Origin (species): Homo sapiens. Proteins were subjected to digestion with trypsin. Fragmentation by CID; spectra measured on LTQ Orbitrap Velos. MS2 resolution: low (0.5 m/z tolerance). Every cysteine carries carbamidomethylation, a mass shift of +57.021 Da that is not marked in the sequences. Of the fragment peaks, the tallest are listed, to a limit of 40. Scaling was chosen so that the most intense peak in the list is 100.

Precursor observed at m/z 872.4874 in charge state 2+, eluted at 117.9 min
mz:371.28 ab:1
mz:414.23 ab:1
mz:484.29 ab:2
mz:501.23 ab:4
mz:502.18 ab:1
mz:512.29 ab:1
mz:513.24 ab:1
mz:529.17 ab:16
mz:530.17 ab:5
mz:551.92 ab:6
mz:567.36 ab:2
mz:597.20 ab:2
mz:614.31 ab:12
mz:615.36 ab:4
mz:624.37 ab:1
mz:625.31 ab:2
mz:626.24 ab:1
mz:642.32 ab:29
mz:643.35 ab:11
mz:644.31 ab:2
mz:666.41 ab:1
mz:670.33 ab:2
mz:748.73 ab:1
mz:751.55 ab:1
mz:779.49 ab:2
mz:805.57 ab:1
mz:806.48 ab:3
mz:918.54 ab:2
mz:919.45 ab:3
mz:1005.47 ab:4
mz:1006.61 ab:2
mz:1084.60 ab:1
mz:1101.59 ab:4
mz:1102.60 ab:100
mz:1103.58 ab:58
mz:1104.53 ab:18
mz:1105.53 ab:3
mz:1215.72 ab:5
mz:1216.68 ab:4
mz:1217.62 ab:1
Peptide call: DYLHLPPEIVPATLR[+10.0083]
Est. probability: 0.90
Modifications: a heavy SILAC label on R15; Elemental formula: C75[13C]6H128N16[15N]4O22; Calculated mass: 1742.9595 Da; Mass error: +0.4 ppm; Intensity explained: 80%; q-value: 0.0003; Organism: Homo sapiens; Stretches of unproven order: D1-H4, P7-I9, P11-R15
Fragment matches: 501.23: a4 | 529.17: b4 | 530.17: b4 isotope | 551.92: y10++ | 567.36: y5 | 614.31: a5 | 642.32: b5 | 643.35: b5 isotope | 666.41: y6 | 1005.47: y9 | 1006.61: y9 isotope | 1102.60: y10 | 1103.58: y10 isotope | 1215.72: y11 | 1216.68: y11 isotope